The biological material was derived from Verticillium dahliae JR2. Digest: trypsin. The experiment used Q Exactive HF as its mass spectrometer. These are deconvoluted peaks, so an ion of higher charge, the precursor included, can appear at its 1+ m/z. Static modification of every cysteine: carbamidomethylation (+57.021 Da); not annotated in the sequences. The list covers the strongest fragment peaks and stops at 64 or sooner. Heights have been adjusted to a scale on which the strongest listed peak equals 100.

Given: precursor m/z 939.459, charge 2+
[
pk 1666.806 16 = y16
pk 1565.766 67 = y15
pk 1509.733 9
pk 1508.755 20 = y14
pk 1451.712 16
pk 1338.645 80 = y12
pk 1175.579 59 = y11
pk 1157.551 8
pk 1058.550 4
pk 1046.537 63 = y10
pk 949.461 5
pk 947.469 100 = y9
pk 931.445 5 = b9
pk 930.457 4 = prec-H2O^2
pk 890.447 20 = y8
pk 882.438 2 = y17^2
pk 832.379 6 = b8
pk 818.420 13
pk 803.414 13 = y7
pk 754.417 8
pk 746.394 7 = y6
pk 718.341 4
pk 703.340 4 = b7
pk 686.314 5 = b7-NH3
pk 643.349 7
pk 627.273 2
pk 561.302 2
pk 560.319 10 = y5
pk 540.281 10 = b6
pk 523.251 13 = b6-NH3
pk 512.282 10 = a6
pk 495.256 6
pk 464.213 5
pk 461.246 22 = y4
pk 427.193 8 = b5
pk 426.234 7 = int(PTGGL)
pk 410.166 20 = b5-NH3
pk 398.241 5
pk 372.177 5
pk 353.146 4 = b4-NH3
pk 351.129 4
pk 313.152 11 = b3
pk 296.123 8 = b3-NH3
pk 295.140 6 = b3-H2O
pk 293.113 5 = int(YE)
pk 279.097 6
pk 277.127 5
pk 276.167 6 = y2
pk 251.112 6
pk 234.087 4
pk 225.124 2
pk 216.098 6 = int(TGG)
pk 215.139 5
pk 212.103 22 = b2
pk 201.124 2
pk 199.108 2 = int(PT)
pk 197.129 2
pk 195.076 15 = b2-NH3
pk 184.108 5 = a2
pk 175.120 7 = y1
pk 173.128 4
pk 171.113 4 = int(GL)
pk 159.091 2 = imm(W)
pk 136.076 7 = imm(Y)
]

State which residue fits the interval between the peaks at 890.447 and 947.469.
Delta = 57.022; match: glycine (G) (residue mass 57.021).

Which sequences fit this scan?
NPTGGLYEVGSGWVGQTR 99%

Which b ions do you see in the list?
b2, b3, b5, b6, b7, b8 and b9.

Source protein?
Peroxisomal hydratase-dehydrogenase-epimerase (BJF96_g2464, A0A2J8FHK8), residues 526 to 543.